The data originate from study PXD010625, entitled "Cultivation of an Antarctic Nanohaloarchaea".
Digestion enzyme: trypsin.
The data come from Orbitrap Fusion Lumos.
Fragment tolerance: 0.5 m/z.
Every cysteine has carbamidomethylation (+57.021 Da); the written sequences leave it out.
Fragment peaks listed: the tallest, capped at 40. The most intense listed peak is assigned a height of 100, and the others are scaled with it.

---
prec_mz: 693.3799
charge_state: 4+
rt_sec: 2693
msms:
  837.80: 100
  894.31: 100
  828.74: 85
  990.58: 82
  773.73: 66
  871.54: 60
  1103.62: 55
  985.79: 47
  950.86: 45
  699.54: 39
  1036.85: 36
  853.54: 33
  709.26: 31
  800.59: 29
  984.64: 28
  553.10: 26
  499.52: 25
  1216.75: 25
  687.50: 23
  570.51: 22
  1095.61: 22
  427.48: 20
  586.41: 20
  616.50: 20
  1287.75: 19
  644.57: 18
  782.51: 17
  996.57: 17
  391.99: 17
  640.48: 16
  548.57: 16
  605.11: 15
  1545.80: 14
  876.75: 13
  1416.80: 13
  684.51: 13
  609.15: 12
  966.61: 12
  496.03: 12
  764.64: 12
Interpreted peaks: [(496.03, "y8++"), (499.52, "y4"), (570.51, "y5"), (586.41, "b7"), (609.15, "y10++"), (644.57, "y11++"), (699.54, "y6"), (709.26, "y12++"), (764.64, "y13-H2O++"), (773.73, "y13++"), (782.51, "b9-H2O"), (800.59, "b9"), (828.74, "y14-H2O++"), (837.80, "y14++"), (853.54, "b10-H2O"), (871.54, "b10"), (894.31, "y15++"), (950.86, "y16++"), (966.61, "b11-H2O"), (984.64, "b11"), (990.58, "y8"), (1036.85, "y18++ or b20++"), (1103.62, "y9"), (1216.75, "y10"), (1287.75, "y11"), (1416.80, "y12"), (1545.80, "y13")]
Plausible peptides:
1) TGGLAGEITAIIQEEALLYQEAPVKR 99%
Modifications: none
Calculated mass: 2769.4913 Da
Precursor mass error: -0.3 ppm
Matched intensity: 79%
Order not shown by the fragments: T1-E7, I8-T9, Y19-Q20, P23-R26